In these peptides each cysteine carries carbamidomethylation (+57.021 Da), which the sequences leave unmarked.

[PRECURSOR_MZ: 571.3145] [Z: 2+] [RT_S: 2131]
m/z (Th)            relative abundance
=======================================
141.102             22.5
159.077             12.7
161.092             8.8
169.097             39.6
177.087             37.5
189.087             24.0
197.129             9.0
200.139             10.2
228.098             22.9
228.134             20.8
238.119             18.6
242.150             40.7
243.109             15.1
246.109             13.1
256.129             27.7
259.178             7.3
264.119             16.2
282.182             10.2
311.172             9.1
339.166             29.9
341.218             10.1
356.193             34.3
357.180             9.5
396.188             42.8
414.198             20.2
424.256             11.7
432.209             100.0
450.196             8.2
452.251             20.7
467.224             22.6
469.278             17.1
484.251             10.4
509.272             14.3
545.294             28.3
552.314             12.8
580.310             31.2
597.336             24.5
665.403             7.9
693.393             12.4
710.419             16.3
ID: GALQNIIPASTG [0.98]
PTMs: none
Formula: C49H84N14O17
Precursor mass error: +0.5 ppm
Backbone bonds with an ion: 6 of 11
From protein: Glyceraldehyde-3-phosphate dehydrogenase (GAPDH, P04406)
Location: 201-212
Taxon: Homo sapiens
Peptide ends: one end was not made by the enzyme
Order not shown by the fragments: G1-L3, Q4-N5, P8-A9, T11-G12
Marked peaks: {"y2": 177.087, "y3": 264.119, "y5": 432.209, "y6": 545.294, "b3": 242.150, "b5": 484.251, "b6": 597.336, "b7": 710.419, "y2-H2O": 159.077, "y3-H2O": 246.109, "y5-H2O": 414.198, "b5-NH3": 467.224, "b6-NH3": 580.310, "b7-NH3": 693.393, "internal-PA-CO": 141.102, "internal-ST-CO": 161.092, "internal-PA": 169.097, "internal-ST": 189.087, "internal-NI-CO": 200.139, "internal-NI": 228.134, "internal-PAS-H2O": 238.119, "internal-QN": 243.109, "internal-PAS": 256.129, "internal-IPA": 282.182, "internal-NII": 341.218, "internal-LQN": 356.193, "internal-PAST": 357.180, "internal-LQNI": 469.278}

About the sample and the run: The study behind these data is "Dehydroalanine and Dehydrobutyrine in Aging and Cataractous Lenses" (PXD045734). Source species: Homo sapiens. Conditions of this sample: material: lens fiber cells; extract: urea-insoluble fraction. Proteolysis: trypsin. The mass spectrometer used was Q Exactive, with HCD as the fragmentation method.